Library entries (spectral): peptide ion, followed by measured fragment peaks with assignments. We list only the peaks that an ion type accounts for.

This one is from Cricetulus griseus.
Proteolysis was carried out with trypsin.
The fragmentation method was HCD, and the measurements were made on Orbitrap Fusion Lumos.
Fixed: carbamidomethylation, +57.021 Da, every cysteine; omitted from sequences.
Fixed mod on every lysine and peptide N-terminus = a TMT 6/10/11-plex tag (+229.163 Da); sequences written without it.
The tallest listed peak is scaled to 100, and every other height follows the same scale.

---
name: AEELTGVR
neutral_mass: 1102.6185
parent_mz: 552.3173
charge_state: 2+
mz: [157.097, 158.092, 175.119, 215.139, 230.170, 257.161, 273.212, 274.188, 301.207, 314.182, 402.255, 415.230, 430.249, 432.256, 531.299, 543.311, 545.341, 559.293, 644.382, 672.377, 674.383, 745.428, 755.413, 773.424, 802.452, 803.426, 812.436, 830.445, 901.517, 929.519]
intensity: [6, 23, 100, 5, 97, 11, 18, 10, 22, 13, 11, 12, 21, 10, 14, 12, 35, 88, 12, 58, 29, 7, 7, 32, 7, 29, 23, 99, 10, 8]
annotation: ["internal GV", "y1-NH3+", "y1+", "internal LT", "tag ion", "y2-NH3+", "a1+", "y2+", "b1+", "y3-NH3+", "a2+", "y4-NH3+", "b2+", "y4+", "a3+", "p-H2O++", "y5+", "b3+", "a4+", "b4+", "y6+", "a5+", "b5-H2O+", "b5+", "a6+", "y7+", "b6-H2O+", "b6+", "a7+", "b7+"]
Conf.: high, 99%

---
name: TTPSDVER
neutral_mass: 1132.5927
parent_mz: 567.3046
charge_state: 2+
mz: [158.092, 175.119, 229.118, 230.170, 287.135, 300.119, 303.223, 304.162, 331.219, 399.188, 403.230, 404.271, 414.255, 432.266, 558.299, 598.341, 616.351, 685.316, 702.342, 713.367, 731.378, 803.390, 830.446, 931.492, 959.487]
intensity: [6, 58, 4, 48, 7, 6, 8, 5, 18, 4, 62, 7, 4, 28, 7, 4, 6, 7, 25, 5, 100, 12, 16, 4, 10]
annotation: ["y1-NH3+", "y1+", "internal VE", "tag ion", "y2-NH3+", "internal PSD", "a1+", "y2+", "b1+", "internal PSDV", "y3+", "a2+", "b2-H2O+", "b2+", "p-H2O++", "b4-H2O+", "b4+", "y6-NH3+", "y6+", "b5-H2O+", "b5+", "y7+", "b6+", "a7+", "b7+"]
Conf.: high, 99%

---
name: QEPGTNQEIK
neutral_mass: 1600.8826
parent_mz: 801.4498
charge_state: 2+
mz: [230.170, 330.234, 358.229, 370.173, 376.276, 459.276, 487.272, 489.360, 498.231, 584.325, 618.403, 627.273, 641.346, 714.400, 729.435, 742.393, 746.462, 856.437, 860.503, 984.496, 1018.572, 1113.537, 1115.626, 1227.641]
intensity: [100, 32, 63, 5, 43, 35, 80, 29, 5, 4, 16, 10, 5, 4, 5, 7, 10, 10, 9, 7, 5, 9, 38, 14]
annotation: ["tag ion", "a1+", "b1+", "internal PGTN", "y1+", "a2+", "b2+", "y2+", "internal PGTNQ", "b3+", "y3+", "internal PGTNQE", "b4+", "a5+", "y4-NH3+", "b5+", "y4+", "b6+", "y5+", "b7+", "y7+", "b8+", "y8+", "y9-NH3+"]
Conf.: high, 99%